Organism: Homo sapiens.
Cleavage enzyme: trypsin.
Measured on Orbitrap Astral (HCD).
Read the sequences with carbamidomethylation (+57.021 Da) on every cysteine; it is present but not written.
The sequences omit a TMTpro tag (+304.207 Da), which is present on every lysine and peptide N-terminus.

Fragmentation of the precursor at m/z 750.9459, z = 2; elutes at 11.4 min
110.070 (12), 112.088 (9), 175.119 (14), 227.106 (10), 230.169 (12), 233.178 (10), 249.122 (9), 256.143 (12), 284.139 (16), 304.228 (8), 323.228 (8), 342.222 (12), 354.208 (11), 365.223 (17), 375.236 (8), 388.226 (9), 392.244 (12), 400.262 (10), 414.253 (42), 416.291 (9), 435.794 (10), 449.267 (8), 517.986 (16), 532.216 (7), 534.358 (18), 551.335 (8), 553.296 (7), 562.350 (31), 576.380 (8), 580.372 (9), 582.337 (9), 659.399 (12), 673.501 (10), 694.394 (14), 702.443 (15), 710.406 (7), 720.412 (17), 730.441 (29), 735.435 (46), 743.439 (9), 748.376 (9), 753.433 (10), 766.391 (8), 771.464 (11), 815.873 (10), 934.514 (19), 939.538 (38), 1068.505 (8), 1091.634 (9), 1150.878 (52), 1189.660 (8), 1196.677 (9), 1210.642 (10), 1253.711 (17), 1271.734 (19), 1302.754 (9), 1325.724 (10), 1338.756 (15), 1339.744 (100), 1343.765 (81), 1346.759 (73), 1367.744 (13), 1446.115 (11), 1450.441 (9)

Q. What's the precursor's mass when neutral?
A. 1499.877 Da = 2 × (m/z − 1.00728).

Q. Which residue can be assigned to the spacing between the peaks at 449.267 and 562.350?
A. Measured gap 113.083 versus residue mass 113.084: a match to leucine or isoleucine (L/I).

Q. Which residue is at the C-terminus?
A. Arginine, written R.

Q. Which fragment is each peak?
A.
175.119  y1+
375.236  y3+
771.464  y6+
939.538  y8+
392.244  b1+
449.267  b2+
562.350  b3+
659.399  b4+
730.441  b5+
753.433  y6-H2O+
1091.634  y10-H2O+
534.358  a3+
702.443  a5+

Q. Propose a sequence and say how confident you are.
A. SGLPAPWISLR, near certain

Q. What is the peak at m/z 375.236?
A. The ion observed at m/z 375.236 is y3+. It represents the last 3 residues (SLR), charge 1+.

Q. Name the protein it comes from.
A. IgG receptor FcRn large subunit p51 (FCGRT, P55899), residues 326 to 336.

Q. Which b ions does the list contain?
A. b1, b2, b3, b4 and b5.